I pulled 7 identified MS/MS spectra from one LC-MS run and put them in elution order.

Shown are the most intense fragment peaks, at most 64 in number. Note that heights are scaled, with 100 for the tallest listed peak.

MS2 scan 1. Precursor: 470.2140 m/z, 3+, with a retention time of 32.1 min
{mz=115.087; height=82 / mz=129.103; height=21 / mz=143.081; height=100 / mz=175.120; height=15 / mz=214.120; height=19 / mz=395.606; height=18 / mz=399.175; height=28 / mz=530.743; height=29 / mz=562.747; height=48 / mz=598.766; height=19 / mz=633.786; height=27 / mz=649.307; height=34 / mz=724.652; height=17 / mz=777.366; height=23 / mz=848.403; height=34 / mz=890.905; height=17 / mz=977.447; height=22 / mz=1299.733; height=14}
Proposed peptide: AAAAM(ox)EAQSSHYR (prob. 0.99)
Labelled peaks: {"y1": 175.12, "y5": 649.31, "y6": 777.37, "y7": 848.40, "y8": 977.45, "y9++": 562.75, "y10+++": 399.18, "y11++": 633.79, "b2": 143.08, "b3": 214.12, "y9-CH4SO++": 530.74, "a2": 115.09}

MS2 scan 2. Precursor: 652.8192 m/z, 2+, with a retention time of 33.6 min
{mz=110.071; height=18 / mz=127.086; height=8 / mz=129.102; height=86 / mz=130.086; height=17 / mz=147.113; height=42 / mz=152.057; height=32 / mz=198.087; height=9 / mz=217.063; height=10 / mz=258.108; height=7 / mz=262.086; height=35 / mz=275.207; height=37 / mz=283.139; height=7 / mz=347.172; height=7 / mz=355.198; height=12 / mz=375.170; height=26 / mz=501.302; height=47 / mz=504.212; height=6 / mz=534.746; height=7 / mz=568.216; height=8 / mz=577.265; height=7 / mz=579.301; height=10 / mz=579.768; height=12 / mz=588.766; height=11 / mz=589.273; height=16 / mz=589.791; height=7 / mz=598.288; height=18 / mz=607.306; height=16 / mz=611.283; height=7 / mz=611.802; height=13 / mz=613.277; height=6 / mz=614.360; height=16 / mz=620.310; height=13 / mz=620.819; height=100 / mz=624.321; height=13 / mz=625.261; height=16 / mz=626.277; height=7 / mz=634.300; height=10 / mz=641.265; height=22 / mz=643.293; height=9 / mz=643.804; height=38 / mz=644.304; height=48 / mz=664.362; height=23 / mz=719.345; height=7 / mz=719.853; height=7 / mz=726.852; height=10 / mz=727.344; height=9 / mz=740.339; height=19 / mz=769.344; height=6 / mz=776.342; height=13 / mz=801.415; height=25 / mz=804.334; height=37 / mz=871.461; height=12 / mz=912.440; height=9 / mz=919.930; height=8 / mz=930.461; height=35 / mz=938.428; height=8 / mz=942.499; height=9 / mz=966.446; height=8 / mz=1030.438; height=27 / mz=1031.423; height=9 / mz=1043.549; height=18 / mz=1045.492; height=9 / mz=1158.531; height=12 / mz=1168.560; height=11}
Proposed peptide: M(ox)NIEHYPEKK (prob. 0.99)
Labelled peaks: {"y1": 147.11, "y2": 275.21, "y4": 501.30, "y5": 664.36, "y6": 801.42, "y7": 930.46, "y8": 1043.55, "y9++": 579.30, "b2": 262.09, "b3": 375.17, "b4": 504.21, "b5": 641.27, "b6": 804.33, "b8": 1030.44, "b9": 1158.53, "b9++": 579.77, "y1-H2O": 129.10, "y1-NH3": 130.09, "b2-CH4SO": 198.09, "b6-CH4SO": 740.34, "a3": 347.17, "a5": 613.28, "a6": 776.34, "precursor-CH4SO++": 620.82, "precursor-H2O++": 643.80, "precursor-NH3++": 644.30, "PEK internal": 355.20, "immonium H": 110.07}

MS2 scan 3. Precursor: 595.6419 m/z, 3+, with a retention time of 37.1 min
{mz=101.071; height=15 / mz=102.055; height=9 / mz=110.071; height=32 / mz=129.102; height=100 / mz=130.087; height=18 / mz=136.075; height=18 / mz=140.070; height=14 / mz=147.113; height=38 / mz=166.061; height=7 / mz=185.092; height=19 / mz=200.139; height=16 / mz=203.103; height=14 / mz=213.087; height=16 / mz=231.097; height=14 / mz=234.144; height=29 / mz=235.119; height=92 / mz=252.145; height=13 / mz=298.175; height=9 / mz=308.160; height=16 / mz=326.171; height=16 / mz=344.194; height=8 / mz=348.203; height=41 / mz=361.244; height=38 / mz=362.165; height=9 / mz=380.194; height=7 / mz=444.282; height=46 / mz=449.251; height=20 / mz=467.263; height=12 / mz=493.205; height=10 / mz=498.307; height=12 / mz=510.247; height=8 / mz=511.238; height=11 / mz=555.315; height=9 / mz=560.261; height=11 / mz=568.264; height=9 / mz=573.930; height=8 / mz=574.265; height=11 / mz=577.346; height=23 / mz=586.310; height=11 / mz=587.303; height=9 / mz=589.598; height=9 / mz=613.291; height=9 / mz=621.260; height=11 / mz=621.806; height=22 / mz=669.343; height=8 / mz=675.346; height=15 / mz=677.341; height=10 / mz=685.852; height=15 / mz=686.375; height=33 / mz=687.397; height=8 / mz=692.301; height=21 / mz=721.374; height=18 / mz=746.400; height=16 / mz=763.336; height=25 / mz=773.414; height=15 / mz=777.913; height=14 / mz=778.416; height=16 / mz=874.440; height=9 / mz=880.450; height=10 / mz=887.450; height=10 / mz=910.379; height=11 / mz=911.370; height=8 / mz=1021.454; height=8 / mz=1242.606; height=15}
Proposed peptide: ETIAKPSGNNSNQPLSK (prob. 0.99)
Labelled peaks: {"y1": 147.11, "y2": 234.14, "y4": 444.28, "y6": 686.38, "y7": 773.41, "y8": 887.45, "y12": 1242.61, "y12++": 621.81, "y13++": 685.85, "y14++": 721.37, "y15++": 777.91, "b2": 231.10, "y1-H2O": 129.10, "y1-NH3": 130.09, "y5-NH3": 555.32, "y12-NH3++": 613.29, "y13-NH3++": 677.34, "b2-H2O": 213.09, "b3-H2O": 326.17, "b9-H2O": 880.45, "a1": 102.06, "a2": 203.10, "PLS internal": 298.18, "immonium Q": 101.07, "y15++ M+1": 778.42}
Likely also present: KNTPYAAQM(ox)AAQDC(cam)AK (3+, m/z 595.27): b3 344.19, y4 493.21, y5 621.26, b6 675.35, y6 692.30, y7 763.34, b8 874.44, y8 910.38

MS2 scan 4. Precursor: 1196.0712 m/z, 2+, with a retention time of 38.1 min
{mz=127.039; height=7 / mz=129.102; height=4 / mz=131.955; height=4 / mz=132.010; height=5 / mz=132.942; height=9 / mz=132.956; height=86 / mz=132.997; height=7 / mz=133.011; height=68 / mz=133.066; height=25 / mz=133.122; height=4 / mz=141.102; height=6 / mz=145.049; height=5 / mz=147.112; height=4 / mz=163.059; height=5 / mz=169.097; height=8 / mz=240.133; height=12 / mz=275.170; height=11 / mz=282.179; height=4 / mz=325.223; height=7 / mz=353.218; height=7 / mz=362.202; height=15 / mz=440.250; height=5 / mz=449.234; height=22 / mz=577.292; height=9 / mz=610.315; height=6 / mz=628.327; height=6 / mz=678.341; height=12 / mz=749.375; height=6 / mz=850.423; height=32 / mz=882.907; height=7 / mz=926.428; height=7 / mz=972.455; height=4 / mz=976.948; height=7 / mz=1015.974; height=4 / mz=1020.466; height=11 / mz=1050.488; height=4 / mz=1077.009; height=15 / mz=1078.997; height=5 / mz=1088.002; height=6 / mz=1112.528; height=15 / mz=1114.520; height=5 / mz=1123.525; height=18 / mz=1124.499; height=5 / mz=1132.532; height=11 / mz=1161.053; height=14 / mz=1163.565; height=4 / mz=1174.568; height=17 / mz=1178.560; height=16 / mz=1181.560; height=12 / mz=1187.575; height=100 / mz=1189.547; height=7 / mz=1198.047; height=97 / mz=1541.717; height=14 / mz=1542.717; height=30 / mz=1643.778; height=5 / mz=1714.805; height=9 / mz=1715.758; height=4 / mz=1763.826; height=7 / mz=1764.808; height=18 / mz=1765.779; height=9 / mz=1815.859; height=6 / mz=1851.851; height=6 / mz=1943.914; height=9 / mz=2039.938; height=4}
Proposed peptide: APALSTSPSGGRENTDTATQSSGAK (prob. 0.99)
Labelled peaks: {"y1": 147.11, "y3": 275.17, "y4": 362.20, "y5": 449.23, "y6": 577.29, "y7": 678.34, "y8": 749.38, "y9": 850.42, "b2": 169.10, "b3": 240.13, "b4": 353.22, "b5": 440.25, "b7": 628.33, "b16": 1541.72, "y1-H2O": 129.10, "b7-H2O": 610.32, "a2": 141.10, "a4": 325.22, "PAL internal": 282.18}

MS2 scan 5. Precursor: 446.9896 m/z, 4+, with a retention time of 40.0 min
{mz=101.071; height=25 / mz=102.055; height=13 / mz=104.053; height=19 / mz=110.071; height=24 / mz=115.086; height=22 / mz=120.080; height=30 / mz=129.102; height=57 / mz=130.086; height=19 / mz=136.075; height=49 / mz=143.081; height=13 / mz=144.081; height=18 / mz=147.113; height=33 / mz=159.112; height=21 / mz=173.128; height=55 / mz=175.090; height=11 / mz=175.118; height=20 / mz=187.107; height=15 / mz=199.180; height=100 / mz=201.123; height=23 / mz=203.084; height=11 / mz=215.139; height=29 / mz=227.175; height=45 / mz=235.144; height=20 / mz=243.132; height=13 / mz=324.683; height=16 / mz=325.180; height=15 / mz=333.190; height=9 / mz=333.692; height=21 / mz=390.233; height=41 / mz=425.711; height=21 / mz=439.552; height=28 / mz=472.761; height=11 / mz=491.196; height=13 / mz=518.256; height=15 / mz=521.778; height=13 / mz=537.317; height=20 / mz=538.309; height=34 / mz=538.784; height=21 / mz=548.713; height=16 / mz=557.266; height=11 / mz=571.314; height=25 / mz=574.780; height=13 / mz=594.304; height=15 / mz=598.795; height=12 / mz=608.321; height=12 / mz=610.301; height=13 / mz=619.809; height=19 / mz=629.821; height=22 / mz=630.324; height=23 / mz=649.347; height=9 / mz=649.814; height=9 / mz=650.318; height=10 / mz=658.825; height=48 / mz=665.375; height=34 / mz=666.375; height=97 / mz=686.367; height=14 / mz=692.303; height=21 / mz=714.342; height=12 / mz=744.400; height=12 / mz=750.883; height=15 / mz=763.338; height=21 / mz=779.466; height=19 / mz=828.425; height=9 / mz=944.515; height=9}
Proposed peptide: ILLEPATDKDGNENKK (prob. 0.90)
Labelled peaks: {"y1": 147.11, "y10++": 574.78, "y11++": 610.30, "y12++": 658.83, "y12+++": 439.55, "b2": 227.18, "y1-H2O": 129.10, "y1-NH3": 130.09, "y12-H2O++": 649.81, "y13-H2O++": 714.34, "a2": 199.18, "immonium E": 102.06, "y12-H2O++ M+1": 650.32}

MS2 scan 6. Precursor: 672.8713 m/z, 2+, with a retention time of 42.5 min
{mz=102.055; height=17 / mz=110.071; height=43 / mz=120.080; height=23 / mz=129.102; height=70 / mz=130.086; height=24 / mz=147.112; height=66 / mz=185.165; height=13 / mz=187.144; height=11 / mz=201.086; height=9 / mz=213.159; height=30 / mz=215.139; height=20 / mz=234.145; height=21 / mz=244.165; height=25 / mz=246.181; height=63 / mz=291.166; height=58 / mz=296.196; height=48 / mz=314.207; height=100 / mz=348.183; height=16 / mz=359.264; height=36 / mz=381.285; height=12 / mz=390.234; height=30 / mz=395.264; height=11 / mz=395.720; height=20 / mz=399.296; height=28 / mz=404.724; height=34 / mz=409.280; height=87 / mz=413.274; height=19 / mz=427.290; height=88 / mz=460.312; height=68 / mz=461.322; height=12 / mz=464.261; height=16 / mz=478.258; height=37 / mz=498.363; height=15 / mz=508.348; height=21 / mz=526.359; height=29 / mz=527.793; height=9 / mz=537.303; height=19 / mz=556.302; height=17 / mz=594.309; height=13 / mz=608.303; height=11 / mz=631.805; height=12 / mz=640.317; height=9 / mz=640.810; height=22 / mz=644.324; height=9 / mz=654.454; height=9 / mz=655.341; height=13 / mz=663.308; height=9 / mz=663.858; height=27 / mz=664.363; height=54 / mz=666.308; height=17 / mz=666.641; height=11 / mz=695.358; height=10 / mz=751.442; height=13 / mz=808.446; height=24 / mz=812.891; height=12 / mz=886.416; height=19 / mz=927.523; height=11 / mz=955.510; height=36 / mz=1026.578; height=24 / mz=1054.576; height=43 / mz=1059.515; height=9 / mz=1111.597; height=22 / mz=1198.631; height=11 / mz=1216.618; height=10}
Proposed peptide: RSNHVTLFVGSK (prob. 0.99)
Labelled peaks: {"y1": 147.11, "y2": 234.15, "y3": 291.17, "y4": 390.23, "y5": 537.30, "b5": 594.31, "b6": 695.36, "b6++": 348.18, "b7": 808.45, "b7++": 404.72, "b8": 955.51, "b8++": 478.26, "b9": 1054.58, "b9++": 527.79, "b10": 1111.60, "b10++": 556.30, "b11": 1198.63, "y1-H2O": 129.10, "y1-NH3": 130.09, "b7-H2O++": 395.72, "a9": 1026.58, "precursor-NH3++": 664.36, "VTL-H2O internal": 296.20, "VTL internal": 314.21, "immonium H": 110.07, "immonium F": 120.08}

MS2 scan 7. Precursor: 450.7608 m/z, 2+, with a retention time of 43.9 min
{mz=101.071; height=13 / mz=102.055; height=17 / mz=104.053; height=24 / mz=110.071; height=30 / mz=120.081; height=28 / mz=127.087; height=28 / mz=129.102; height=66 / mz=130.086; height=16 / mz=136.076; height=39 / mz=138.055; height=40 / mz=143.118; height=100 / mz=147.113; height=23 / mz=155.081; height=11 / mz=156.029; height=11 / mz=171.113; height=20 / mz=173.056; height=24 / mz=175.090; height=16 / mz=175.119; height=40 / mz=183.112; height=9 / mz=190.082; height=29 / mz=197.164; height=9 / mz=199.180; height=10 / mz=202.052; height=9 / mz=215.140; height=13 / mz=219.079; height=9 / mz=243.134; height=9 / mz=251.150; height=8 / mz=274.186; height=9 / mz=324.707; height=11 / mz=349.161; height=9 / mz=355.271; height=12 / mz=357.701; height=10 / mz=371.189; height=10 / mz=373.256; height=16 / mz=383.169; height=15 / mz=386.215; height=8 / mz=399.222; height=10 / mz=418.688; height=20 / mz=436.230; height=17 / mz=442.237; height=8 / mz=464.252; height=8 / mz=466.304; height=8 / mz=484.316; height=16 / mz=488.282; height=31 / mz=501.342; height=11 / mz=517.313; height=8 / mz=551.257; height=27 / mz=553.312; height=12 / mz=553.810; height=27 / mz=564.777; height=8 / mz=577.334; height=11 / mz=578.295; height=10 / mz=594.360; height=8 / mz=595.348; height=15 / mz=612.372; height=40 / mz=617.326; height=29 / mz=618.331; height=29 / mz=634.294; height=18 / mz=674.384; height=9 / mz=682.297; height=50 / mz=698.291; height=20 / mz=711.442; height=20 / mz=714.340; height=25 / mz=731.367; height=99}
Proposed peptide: KLLEQVNG (prob. 0.90)
Labelled peaks: {"y2": 190.08, "b3": 355.27, "b4": 484.32, "b5": 612.37, "b6": 711.44, "y2-NH3": 173.06, "b4-H2O": 466.30, "b5-H2O": 594.36, "b5-NH3": 595.35, "immonium Q": 101.07, "immonium E": 102.06}
Likely also present: GLNEDVVR (2+, m/z 451.24): b2 171.11, y1 175.12, y2 274.19, y3 373.26, y4 488.28, y5 617.33, y6 731.37

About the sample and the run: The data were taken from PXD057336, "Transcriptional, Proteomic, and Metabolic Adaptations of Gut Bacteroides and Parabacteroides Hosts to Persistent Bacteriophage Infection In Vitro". Digestion was done with trypsin. The instrument was Orbitrap Exploris 480, and the fragmentation method was HCD.